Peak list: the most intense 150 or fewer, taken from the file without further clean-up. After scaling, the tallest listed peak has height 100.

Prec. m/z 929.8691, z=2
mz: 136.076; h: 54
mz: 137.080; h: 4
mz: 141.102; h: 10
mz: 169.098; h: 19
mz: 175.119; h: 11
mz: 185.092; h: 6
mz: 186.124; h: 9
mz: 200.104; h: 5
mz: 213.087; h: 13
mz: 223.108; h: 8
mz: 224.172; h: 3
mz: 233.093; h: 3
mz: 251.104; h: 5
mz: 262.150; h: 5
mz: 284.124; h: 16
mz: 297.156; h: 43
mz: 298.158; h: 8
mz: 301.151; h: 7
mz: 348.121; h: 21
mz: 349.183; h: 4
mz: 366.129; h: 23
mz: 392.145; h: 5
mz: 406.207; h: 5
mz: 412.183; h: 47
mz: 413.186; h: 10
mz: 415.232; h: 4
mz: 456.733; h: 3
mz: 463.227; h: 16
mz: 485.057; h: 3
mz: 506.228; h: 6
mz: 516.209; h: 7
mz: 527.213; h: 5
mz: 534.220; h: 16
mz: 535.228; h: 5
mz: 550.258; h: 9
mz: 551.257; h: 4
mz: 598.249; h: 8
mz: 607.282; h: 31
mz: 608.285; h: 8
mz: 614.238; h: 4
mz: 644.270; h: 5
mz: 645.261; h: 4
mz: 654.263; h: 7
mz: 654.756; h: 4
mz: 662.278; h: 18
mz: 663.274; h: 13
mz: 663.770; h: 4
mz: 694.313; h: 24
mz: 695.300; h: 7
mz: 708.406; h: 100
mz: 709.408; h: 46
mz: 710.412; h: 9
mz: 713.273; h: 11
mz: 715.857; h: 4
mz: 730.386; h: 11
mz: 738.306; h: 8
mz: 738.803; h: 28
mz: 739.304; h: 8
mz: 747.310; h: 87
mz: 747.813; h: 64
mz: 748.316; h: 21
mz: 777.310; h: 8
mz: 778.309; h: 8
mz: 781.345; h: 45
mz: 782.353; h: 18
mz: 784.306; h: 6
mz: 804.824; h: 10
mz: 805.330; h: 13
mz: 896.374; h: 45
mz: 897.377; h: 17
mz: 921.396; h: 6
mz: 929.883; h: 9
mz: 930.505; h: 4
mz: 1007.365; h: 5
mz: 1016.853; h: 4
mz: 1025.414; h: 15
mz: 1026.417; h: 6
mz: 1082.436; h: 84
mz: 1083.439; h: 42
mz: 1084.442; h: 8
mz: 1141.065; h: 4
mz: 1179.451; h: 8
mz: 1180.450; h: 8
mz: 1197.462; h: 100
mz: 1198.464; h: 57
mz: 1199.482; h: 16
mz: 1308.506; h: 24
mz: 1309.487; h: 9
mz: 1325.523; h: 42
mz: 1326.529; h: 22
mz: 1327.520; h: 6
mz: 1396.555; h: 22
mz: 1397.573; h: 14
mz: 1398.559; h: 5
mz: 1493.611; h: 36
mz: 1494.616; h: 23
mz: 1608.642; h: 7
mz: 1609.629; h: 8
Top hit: YSDPAQN[Deamidated]GEDSSGSGGSSR [99%]
Modifications: deamidation on N7
Elemental formula: C71H107N23O36
Calculated mass: 1857.7249 Da
Explained intensity: 80%
Cleavages seen: 17 of 18
Measured neutral mass: 1857.724 Da
Order not shown by the fragments: Y1-S2
Peak identities: 1197.462 (y13), 747.310 (y16^2+), 1082.436 (y12), 747.813 (y16^2+ 13C), 1198.464 (y13 13C), 136.076 (imm(Y)), 412.183 (internal-DPAQ), 781.345 (y9), 896.374 (y10), 297.156 (internal-PAQ), 1325.523 (y14), 1083.439 (y12 13C), 1493.611 (y16), 607.282 (y7), 738.803 (y16-17^2+), 1308.506 (y14-17), 694.313 (y8), 1494.616 (y16 13C), 366.129 (b3), 1326.529 (y14 13C), 1396.555 (y15), 748.316 (y16^2+ 13C2), 348.121 (b3-18), 169.098 (internal-PA), 782.353 (y9 13C), 662.278 (b6), 897.377 (y10 13C), 534.220 (b5), 284.124 (internal-DPA), 463.227 (y5), 1025.414 (y11), 805.330 (y17^2+ 13C), 213.087 (internal-DP), 175.119 (y1), 804.824 (y17^2+), 141.102 (internal-PA-28), 413.186 (internal-DPAQ 13C), 550.258 (y6), 1309.487 (b13), 777.310 (b7), 778.309 (b7 13C), 298.158 (internal-PAQ 13C), 223.108 (a2), 1179.451 (y13-18), 739.304 (y16-17^2+ 13C), 738.306 (y16-18^2+), 1084.442 (y12 13C2), 608.285 (y7 13C), 1180.450 (y13-18 13C), 598.249 (internal-PAQN[Deamidated]GE), 1608.642 (y17), 516.209 (b5-18), 654.263 (y14-18^2+), 506.228 (a5), 1026.417 (y11 13C), 185.092 (internal-DP-28), 262.150 (y2), 200.104 (internal-AQ), 644.270 (b6-18), 535.228 (b5 13C), 251.104 (b2), 406.207 (y4), 654.756 (y14-17^2+), 137.080 (imm(Y) 13C), 551.257 (y6 13C), 349.183 (y3), 233.093 (b2-18)

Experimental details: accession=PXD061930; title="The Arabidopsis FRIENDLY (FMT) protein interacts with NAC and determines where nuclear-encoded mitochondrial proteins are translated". Species sampled: Arabidopsis thaliana. Seedlings grown 8 days in liquid medium, labelled 6 h with 100 µM biotin (optionally 1 h cycloheximide pre-treatment); streptavidin purification of biotinylated proteins, on-bead trypsin digestion; EASY-nLC 1000 with Q Exactive Plus. Experimental condition: material: seedlings; time: 8 days growth, 6 h biotin labelling; medium: liquid medium; extract: streptavidin-purified biotinylated proteins, on-bead trypsin digest. Proteins were cut into peptides with trypsin. Recorded on Q Exactive Plus.